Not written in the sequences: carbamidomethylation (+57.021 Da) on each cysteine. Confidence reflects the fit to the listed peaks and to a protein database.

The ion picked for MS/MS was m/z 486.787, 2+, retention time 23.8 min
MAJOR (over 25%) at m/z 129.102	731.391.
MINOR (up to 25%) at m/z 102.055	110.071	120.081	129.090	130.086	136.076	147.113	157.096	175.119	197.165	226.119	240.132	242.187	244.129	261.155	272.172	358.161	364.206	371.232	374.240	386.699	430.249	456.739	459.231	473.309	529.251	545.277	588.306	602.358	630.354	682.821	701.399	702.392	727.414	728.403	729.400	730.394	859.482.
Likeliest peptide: LKEEVINK
Estimated probability: 0.99
Modifications: none | Molecular formula: C43H77N11O14 | Theoretical neutral mass: 971.5651 Da | Matched intensity: 61% | Cleavages seen: 7 of 7 | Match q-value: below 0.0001 | Order not shown by the fragments: none
What each peak is:
| m/z | ion |
|---|---|
| 129.102 | y1-18 |
| 731.391 | y6 |
| 430.249 | y7(2+) |
| 147.113 | y1 |
| 261.155 | y2 |
| 130.086 | y1-17 |
| 102.055 | immonium E |
| 242.187 | b2 |
| 358.161 | internal-EEV |
| 244.129 | y2-17 |
| 371.232 | b3 |
| 473.309 | y4 |
| 859.482 | y7 |
| 602.358 | y5 |
| 374.240 | y3 |

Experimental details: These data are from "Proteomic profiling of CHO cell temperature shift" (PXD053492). The sample material stems from Cricetulus griseus. Recorded for this sample: strain: CHO-K1 (monoclonal antibody producing); material: cells; medium: SFM-II; treatment: 37 °C (no shift). Proteolysis was carried out with trypsin. The measurements used Orbitrap Eclipse as the mass spectrometer and HCD for fragmentation.